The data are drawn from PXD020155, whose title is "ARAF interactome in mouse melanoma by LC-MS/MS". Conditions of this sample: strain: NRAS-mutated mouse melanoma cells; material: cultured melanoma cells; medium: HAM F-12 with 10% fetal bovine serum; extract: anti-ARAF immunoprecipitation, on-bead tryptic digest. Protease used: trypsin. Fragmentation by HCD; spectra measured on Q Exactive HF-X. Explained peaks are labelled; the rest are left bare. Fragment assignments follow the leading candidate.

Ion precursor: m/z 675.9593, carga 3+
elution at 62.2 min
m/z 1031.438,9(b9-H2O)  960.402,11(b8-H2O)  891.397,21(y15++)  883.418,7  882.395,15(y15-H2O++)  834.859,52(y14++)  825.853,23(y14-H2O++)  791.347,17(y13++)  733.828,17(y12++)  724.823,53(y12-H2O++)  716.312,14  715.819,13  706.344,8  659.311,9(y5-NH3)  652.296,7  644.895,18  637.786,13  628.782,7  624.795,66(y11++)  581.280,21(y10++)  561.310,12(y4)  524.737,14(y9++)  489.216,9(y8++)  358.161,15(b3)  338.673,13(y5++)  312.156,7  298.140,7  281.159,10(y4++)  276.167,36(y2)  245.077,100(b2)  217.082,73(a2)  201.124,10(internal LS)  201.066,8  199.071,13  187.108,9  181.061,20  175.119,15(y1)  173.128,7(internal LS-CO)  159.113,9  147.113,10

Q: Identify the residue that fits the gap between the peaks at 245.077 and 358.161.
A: With a residue mass of 113.084, leucine or isoleucine (L/I) matches the gap of 113.084.

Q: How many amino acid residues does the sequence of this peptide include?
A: Number of residues: 17.

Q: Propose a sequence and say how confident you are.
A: DELSDW(diox)SLAGEDDRETR
How sure: highly likely
Lower-ranked matches: none

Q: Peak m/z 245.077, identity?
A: m/z 245.077 is b2: the first 2 residues (DE), charge 1+.